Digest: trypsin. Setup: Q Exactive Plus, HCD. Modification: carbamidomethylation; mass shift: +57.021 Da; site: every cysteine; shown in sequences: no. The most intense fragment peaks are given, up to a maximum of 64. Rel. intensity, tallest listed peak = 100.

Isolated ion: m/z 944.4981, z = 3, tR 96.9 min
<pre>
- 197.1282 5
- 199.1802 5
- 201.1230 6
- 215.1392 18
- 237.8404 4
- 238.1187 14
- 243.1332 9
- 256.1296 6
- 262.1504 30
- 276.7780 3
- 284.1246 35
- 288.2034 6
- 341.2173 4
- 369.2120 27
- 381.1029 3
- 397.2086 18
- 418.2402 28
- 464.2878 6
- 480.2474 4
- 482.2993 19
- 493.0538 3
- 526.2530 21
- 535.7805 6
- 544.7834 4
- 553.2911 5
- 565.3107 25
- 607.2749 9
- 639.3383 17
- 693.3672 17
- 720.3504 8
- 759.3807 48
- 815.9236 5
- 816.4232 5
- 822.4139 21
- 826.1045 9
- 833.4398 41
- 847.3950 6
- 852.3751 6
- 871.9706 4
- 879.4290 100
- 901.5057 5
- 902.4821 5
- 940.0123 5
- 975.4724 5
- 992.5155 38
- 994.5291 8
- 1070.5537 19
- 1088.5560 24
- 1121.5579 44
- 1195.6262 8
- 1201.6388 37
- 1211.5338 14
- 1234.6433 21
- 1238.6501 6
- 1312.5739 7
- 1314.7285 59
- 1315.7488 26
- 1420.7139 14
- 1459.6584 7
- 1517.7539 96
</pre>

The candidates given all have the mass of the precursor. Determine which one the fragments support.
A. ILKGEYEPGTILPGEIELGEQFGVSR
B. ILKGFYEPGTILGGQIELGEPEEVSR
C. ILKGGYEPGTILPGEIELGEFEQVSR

Which one? A, ILKGEYEPGTILPGEIELGEQFGVSR.

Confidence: confident
Annotation:
197.1282: int(TI-H2O)
199.1802: a2
215.1392: int(TI)
238.1187: int(PGT-H2O)
243.1332: int(EI)
256.1296: int(PGT)
262.1504: y2
284.1246: int(EPG)
369.2120: int(PGTI)
397.2086: int(LPGE)
418.2402: y4
482.2993: int(PGTIL)
526.2530: int(PGEIE)
535.7805: b10-H2O^2
544.7834: b10^2
565.3107: y5
639.3383: int(PGEIEL)
693.3672: y6
759.3807: y14^2
815.9236: y15^2
816.4232: y15^2+i
822.4139: y7
833.4398: b7
879.4290: y8
992.5155: y9
1070.5537: b10-H2O
1088.5560: b10
1121.5579: y10
1201.6388: b11
1234.6433: y11
1314.7285: b12
1420.7139: y13
1517.7539: y14